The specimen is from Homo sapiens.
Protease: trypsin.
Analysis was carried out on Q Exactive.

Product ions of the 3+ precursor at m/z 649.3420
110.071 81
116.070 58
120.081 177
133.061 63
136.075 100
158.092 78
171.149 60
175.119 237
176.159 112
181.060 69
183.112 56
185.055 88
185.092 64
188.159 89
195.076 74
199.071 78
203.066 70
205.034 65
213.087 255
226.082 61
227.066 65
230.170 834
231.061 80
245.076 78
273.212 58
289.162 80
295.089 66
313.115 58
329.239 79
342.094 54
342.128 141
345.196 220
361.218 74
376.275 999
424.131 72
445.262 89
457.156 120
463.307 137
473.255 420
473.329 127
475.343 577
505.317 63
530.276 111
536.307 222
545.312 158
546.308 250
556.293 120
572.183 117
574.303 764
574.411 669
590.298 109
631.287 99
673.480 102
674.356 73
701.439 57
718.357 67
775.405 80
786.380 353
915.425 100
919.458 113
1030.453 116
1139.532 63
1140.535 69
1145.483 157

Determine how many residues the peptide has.
13 amino acid residues.

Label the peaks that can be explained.
376.275 is y1 +K(tmt) | 475.343 is y2 +V | 574.411 is y3 +V | 673.480 is y4 +V | 345.196 is b1 +(tmt)-D | 473.255 is b2 +Q | 574.303 is b3 +T | 786.380 is b5 +PD | 915.425 is b6 +E | 1030.453 is b7 +N(deam) | 1145.483 is b8 +D | 556.293 is b3-H2O | 445.262 is a2 | 546.308 is a3 | 185.092 is int. PD-CO | 203.066 is int. N(deam)D-CO | 213.087 is int. PD | 227.066 is int. DE-H2O | 231.061 is int. N(deam)D | 245.076 is int. DE | 342.128 is int. PDE | 457.156 is int. PDEN(deam) | 572.183 is int. PDEN(deam)D | 230.170 is tag ion

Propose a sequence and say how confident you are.
* (tmt)-DQTPDEN(deam)DQVVVK(tmt), high, 98%

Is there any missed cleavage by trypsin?
There are none.